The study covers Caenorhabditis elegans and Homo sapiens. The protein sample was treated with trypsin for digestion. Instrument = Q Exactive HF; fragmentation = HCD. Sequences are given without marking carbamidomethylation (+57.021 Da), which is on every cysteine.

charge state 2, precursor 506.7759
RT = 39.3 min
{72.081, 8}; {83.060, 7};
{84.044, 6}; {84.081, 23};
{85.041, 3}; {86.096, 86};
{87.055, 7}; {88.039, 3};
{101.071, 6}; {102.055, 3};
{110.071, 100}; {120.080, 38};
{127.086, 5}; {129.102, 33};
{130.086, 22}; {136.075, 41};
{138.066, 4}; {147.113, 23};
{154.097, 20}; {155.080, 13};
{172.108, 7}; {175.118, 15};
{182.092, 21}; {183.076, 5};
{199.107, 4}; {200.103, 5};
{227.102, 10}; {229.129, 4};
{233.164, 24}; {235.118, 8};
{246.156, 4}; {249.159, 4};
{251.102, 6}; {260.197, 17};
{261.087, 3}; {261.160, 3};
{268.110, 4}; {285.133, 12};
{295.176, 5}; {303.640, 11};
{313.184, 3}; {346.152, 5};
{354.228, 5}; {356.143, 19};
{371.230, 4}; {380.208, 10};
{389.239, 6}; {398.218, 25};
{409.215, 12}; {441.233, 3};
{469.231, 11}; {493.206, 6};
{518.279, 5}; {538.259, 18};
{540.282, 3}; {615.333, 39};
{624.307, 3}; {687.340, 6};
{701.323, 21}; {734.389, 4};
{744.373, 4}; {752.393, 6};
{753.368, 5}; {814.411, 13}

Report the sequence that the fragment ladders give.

Precursor m/z 506.7759, charge 2+, neutral mass 1011.537 Da.

From a start of water plus a proton (19.018), the y ions read from the C-terminal end:
y1 147.113: +128.095 = K
y2 260.197: +113.084 = L/I
y3 389.239: +129.042 = E
y4 518.279: +129.040 = E
y5 615.333: +97.054 = P
y6 752.393: +137.060 = H
Spacing between the final y ion and MH+: 260.15 = a gap that could be F + L/I

From the N-terminus, the b series, with one proton (1.007) as its origin:
b2 261.160: +260.153 = a gap that could be F + L/I
b3 398.218: +137.058 = H
b5 624.307: +226.089 = a gap that could be E + P
Mass difference, last b ion to MH+ minus H2O: 370.23 = a gap, not read here

Combined: <gap 260.153>HPEELK. These steps give only the mass of each gap. Each L may be isoleucine.

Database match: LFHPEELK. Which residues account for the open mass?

Gap 260.153 -> LF (260.152)
Whole peptide: calculated 1011.539 Da, measured 1011.537.

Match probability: 0.99
Labelled peaks: 84.044 Imm-E-H2O | 84.081 Imm-K-NH3 | 86.096 Imm-L/I | 102.055 Imm-E | 110.071 Imm-H | 120.080 Imm-F | 129.102 y(1)-H2O | 130.086 y(1)-NH3 | 147.113 y(1) | 199.107 int PE-CO | 227.102 int PE | 233.164 a(2) | 235.118 int HP | 260.197 y(2) | 261.160 b(2) | 285.133 int FH | 356.143 int PEE | 371.230 y(3)-H2O | 380.208 b(3)-H2O | 389.239 y(3) | 398.218 b(3) | 441.233 y(7)-H2O^2 | 469.231 int PEEL | 493.206 int HPEE | 518.279 y(4) | 615.333 y(5) | 624.307 b(5) | 734.389 y(6)-H2O | 752.393 y(6)
Another precursor seems to contribute: QALYEYAR, charge 2, m/z 507.26; its peaks: 175.118 y(1) | 200.103 b(2) | 246.156 y(2) | 313.184 b(3) | 409.215 y(3) | 538.259 y(4) | 701.323 y(5) | 814.411 y(6)